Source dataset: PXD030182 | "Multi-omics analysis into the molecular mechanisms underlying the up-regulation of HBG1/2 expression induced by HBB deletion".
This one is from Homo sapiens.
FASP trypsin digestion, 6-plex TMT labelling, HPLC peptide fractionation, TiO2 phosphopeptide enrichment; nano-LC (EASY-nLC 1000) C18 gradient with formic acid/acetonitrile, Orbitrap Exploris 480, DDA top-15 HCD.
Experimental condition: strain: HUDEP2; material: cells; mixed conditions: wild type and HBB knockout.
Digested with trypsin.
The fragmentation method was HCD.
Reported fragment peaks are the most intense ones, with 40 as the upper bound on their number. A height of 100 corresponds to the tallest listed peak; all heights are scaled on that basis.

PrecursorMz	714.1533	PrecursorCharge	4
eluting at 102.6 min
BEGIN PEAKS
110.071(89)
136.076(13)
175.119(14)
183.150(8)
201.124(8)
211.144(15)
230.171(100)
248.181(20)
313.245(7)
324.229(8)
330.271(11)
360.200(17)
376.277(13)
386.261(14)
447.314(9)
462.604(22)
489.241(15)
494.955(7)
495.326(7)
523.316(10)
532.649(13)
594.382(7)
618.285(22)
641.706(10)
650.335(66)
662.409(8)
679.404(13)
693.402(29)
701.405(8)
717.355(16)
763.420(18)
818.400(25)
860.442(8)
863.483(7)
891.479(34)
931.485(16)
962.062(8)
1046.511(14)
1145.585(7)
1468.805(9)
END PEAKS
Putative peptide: [TMT6plex]-SFADLQHK[TMT6plex]PLLVDLTVEEGQR
Posterior probability: 99%
Molecular formula: C122[13C]8H211N31[15N]2O38 | Monoisotopic mass: 2852.5802 Da | Mass error: +1.4 ppm | Intensity explained: 83% | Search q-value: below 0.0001
Peak labels:
immonium H: 110.071
y1: 175.119
int. PL-CO: 183.150
int. TV: 201.124
int. PL: 211.144
intact tag: 230.171
int. PLL: 324.229
y3: 360.200
b8³⁺: 462.604
y4: 489.241
b9³⁺: 494.955
int. HK[TMT6plex]: 495.326
b10³⁺: 532.649
y5: 618.285
b13³⁺: 641.706
b4: 650.335
b14³⁺: 679.404
b8²⁺: 693.402
y6: 717.355
b5: 763.420
y7: 818.400
a6: 863.483
b6: 891.479
y8: 931.485
b13²⁺: 962.062
y9: 1046.511
y10: 1145.585
y13: 1468.805